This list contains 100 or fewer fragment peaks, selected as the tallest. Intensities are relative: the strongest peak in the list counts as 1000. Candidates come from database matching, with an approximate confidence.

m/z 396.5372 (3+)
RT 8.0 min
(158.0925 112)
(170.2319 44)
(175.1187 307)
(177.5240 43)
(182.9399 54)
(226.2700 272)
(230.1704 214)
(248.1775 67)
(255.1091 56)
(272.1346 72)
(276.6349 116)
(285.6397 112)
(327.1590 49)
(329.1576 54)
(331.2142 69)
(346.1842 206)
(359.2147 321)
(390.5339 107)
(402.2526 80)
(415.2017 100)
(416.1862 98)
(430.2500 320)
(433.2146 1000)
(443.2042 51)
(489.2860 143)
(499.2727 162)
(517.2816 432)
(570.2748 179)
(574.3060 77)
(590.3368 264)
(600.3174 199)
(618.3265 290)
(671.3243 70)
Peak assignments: 433.2146 y4; 517.2816 b3; 359.2147 b1; 430.2500 b2; 175.1187 y1; 618.3265 b4; 590.3368 a4; 230.1704 intact tag; 346.1842 y3; 600.3174 b4-H2O; 570.2748 y5; 499.2727 b3-H2O; 489.2860 a3; 276.6349 y5-H2O++; 158.0925 y1-NH3; 285.6397 y5++; 390.5339 parent-H2O+++; 415.2017 y8++; 416.1862 y4-NH3; 402.2526 a2; 272.1346 y2-NH3; 671.3243 y6; 331.2142 a1; 329.1576 y3-NH3; 327.1590 y6-H2O++
Call: (tmt)-EASTHSGNR
Conf.: very high, 99%
Molecular formula: C44[13C]4H79N16[15N]O18
Calculated mass: 1186.5894 Da
Error: +0.4 ppm
Matched intensity: 88%
Bonds covered: 7 of 8
From protein: Zinc finger and SCAN domain-containing protein 5A (ZSCAN5A, Q9BUG6)
Protein positions: 280-288
Protein's organism: Homo sapiens

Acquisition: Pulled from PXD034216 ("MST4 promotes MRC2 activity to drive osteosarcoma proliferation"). The sample was sourced from Homo sapiens. The sample: strain: SaOS-2; material: osteosarcoma cells; tmt mix: MST4 overexpression and empty vector control, three replicates each. Cleaved with trypsin. How were the spectra acquired? On Orbitrap Fusion, using HCD.